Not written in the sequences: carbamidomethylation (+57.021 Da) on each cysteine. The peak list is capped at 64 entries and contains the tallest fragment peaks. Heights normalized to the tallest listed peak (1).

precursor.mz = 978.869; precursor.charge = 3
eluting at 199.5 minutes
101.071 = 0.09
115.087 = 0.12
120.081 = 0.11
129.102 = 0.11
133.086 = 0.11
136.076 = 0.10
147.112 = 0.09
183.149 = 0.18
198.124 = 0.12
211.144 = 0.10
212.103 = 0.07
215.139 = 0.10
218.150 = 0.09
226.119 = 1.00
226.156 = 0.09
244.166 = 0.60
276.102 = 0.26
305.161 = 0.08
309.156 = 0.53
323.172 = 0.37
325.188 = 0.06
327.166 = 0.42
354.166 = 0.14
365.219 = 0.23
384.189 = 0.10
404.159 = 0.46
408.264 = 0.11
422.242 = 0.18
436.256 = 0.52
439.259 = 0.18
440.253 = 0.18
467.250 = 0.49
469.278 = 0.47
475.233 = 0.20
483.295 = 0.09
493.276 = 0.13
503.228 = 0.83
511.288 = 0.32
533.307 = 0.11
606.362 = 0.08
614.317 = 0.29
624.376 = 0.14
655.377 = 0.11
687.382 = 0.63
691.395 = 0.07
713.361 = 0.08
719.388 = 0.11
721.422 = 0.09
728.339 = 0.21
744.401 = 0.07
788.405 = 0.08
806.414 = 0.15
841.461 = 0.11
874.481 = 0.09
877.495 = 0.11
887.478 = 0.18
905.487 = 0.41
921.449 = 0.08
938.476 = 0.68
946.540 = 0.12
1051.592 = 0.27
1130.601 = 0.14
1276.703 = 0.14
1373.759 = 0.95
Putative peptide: M[Oxidation]QQVPQPIPQTLALPPQPLWSVPQPK, 0.99
Chemical formula: C136H216N34O36S; Calculated mass: 2933.5837 Da; Cleavages seen: 13 of 25; Protein match: Beta-casein (CSN2, P05814); Protein positions: 150-175; Precursor neutral mass: 2933.585 Da; Order not shown by the fragments: M1-Q2, P5-Q6, P7-I8, P9-L14, P16-Q17, P18-L19, S21-V22, P23-Q24
Identified fragments: {"immonium Q": 101.071, "y1-H2O": 129.102, "y1": 147.112, "int. PI-CO": 183.149, "int. PQ-CO": 198.124, "int. PI": 211.144, "b2-CH4SO": 212.103, "int. TL": 215.139, "int. PQ": 226.119, "y2-H2O": 226.156, "y2": 244.166, "b2": 276.102, "int. PQT-H2O": 309.156, "int. PQP": 323.172, "int. QVP": 325.188, "int. PQT": 327.166, "b3": 404.159, "int. VPQP": 422.242, "int. PQPI": 436.256, "int. IPQT": 440.253, "y4": 469.278, "a4": 475.233, "b4": 503.228, "int. PQTLA": 511.288, "int. PQPIP": 533.307, "int. PQTLAL": 624.376, "y6": 655.377, "y12^2": 687.382, "int. PPQPLW": 719.388, "b6": 728.339, "y7": 841.461, "b8-CH4SO": 874.481, "y16-H2O^2": 877.495, "b8-NH3": 921.449, "b8": 938.476, "y9": 1051.592, "y11": 1276.703, "y12": 1373.759}

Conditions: The sample derives from Homo sapiens. Conditions of this sample: material: breast tumour tissue (FFPE) spiked with super-SILAC mix. Tandem mass spectra were obtained by HCD.